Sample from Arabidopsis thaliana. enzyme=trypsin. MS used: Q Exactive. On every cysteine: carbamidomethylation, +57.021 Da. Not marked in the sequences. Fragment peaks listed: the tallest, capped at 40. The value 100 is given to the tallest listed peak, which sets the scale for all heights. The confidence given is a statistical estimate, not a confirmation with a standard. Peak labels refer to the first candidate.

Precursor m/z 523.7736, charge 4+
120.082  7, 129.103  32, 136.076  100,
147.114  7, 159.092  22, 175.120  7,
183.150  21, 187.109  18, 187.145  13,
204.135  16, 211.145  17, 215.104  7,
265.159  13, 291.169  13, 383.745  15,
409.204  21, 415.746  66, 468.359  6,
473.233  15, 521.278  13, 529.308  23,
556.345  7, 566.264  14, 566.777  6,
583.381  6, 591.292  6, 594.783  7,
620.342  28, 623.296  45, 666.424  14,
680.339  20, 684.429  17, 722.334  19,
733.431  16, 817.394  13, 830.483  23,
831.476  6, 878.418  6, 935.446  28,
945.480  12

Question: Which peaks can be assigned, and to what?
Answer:
147.114  y1 +K
204.135  y2 +G
291.169  y3 +S
680.339  y8
817.394  y9 +H
409.204  y9^2+
473.233  y11^2+ +GA
566.264  y12^2+ +W
594.783  y13^2+ +G
623.296  y14^2+ +G
468.359  b4
583.381  b5 +D
684.429  b6 +T
129.103  y1-H2O
187.109  y2-NH3
666.424  b6-H2O
120.082  F immonium
136.076  Y immonium
159.092  W immonium

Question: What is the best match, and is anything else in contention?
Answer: KIIIDTYGGWGAHGGGAFSGK [almost certain, 99%]

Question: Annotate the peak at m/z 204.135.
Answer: Peak m/z 204.135 -> y2: the last 2 residues (GK), charge 1+.